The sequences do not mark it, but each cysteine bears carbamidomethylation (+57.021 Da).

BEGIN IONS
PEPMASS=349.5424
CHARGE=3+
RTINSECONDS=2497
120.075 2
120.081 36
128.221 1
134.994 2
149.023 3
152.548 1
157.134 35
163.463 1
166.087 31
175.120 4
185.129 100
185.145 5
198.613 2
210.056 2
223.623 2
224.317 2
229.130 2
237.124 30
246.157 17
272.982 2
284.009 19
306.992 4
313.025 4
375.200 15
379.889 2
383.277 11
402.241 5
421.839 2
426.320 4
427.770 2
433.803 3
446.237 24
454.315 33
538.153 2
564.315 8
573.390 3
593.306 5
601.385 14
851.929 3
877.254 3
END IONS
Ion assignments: 175.120 (y1); 246.157 (y2); 375.200 (y3); 446.237 (y4); 223.623 (y4^2); 593.306 (y5); 383.277 (b3); 454.315 (b4); 601.385 (b5); 229.130 (y2-17); 426.320 (a4); 573.390 (a5); 120.081 (imm F)
Possible identities:
- RLLAFAEAR	99%
Mods: none | Elemental formula: C47H79N15O12 | Calculated monoisotopic mass: 1045.6033 Da | Source protein: Probable N-acetyltransferase 14 (NAT14, Q8WUY8) | Position in protein: 142-150 | Protein's organism: Homo sapiens | Observed mass: 1045.605 Da

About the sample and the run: Sample species: Homo sapiens. The proteins had been digested by trypsin. MS2 fragmentation method: HCD.